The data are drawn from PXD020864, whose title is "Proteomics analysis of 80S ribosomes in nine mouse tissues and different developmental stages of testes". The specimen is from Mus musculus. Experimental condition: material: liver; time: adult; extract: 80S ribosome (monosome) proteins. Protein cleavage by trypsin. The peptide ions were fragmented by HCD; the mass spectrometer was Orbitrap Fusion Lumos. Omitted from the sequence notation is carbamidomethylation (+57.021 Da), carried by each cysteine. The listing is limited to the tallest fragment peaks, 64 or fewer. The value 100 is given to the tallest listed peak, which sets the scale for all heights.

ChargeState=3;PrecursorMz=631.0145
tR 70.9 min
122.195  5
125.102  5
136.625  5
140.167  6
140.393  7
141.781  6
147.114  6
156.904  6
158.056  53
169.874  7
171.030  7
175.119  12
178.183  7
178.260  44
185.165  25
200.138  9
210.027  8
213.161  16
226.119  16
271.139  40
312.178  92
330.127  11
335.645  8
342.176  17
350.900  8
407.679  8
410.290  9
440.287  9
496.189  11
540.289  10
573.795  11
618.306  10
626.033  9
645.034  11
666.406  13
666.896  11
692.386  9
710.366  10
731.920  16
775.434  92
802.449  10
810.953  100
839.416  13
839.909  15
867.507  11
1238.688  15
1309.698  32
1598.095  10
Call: (carb)-NIASMVRPGGLLVIDHR
P(correct): 0.85
Molecular formula: C81H139N27O23S
Calculated mass: 1890.0258 Da
Precursor error: -2.2 ppm
Bonds covered: 8 of 16
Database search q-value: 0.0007
What each peak is: {"158.056": "b1", "175.119": "y1", "185.165": "int. LV-CO", "213.161": "int. LV", "271.139": "b2", "312.178": "y2", "342.176": "b3", "540.289": "y4", "666.406": "y12++", "731.920": "y13++", "775.434": "y14++", "802.449": "y15-NH3++", "810.953": "y15++"}